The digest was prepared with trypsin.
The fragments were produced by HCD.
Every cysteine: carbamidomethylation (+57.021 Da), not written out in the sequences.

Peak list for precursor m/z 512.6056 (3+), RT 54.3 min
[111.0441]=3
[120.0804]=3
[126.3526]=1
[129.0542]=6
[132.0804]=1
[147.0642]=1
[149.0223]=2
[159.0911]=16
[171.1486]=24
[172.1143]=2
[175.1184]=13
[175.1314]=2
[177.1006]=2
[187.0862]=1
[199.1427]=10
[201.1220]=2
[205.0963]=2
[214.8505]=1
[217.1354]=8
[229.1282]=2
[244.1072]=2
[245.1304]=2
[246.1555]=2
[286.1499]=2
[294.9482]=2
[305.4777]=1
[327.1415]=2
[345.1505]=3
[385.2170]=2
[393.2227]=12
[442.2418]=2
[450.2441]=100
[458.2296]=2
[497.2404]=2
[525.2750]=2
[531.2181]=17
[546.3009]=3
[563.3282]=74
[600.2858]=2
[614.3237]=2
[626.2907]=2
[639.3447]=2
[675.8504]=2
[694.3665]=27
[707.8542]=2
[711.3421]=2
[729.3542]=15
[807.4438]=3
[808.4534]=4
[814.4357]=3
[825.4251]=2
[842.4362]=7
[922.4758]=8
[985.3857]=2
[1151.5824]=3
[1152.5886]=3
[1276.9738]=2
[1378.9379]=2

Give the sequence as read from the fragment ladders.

The neutral mass is 1534.795 Da for the 3+ precursor at m/z 512.6056.

The y series is read from the C-terminus and starts from water plus a proton (19.018):
y1 175.1184: +156.1006 = R
y2 246.1555: +71.0371 = A
y3 393.2227: +147.0672 = F
y4 450.2441: +57.0214 = G
y5 563.3282: +113.0841 = L/I
y6 694.3665: +131.0383 = M
y7 807.4438: +113.0773 = L/I
y8 922.4758: +115.0320 = D
y ion 1151.5824: +229.1066 = tentatively Q + T, order unknown
Last y ion to MH+: 384.22 = a stretch that the mass alone does not identify

From the N-terminus, the b series, with one proton (1.007) as its origin:
b2 199.1427: +198.1354 = a mass that would fit V + V
b3 385.2170: +186.0743 = W
b4 442.2418: +57.0248 = G
b6 614.3237: +172.0819 = tentatively A + T, order unknown
b7 729.3542: +115.0305 = D
b8 842.4362: +113.0820 = L/I

Putting the steps together: <gap 198.1354>WG<gap 172.0819>DLMLGFAR. This is not a full sequence. Leu and Ile weigh the same, so both are written L.

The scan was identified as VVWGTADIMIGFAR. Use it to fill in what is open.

Gap 198.1354 -> VV (198.137)
Gap 172.0819 -> TA (172.085)
The peptide's calculated mass is 1534.797 Da.

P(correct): 0.99
Assignments: 120.0804 -> immonium F; 159.0911 -> immonium W; 171.1486 -> a2; 175.1184 -> y1; 177.1006 -> GF-CO internal; 199.1427 -> b2; 205.0963 -> GF internal; 217.1354 -> IM-CO internal; 229.1282 -> y2-NH3; 244.1072 -> WG internal; 245.1304 -> IM internal; 246.1555 -> y2; 385.2170 -> b3; 393.2227 -> y3; 442.2418 -> b4; 450.2441 -> y4; 525.2750 -> b5-H2O; 546.3009 -> y5-NH3; 563.3282 -> y5; 614.3237 -> b6; 694.3665 -> y6; 711.3421 -> b7-H2O; 729.3542 -> b7; 807.4438 -> y7; 814.4357 -> a8; 842.4362 -> b8; 922.4758 -> y8; 1151.5824 -> y11; 1152.5886 -> y11 isotope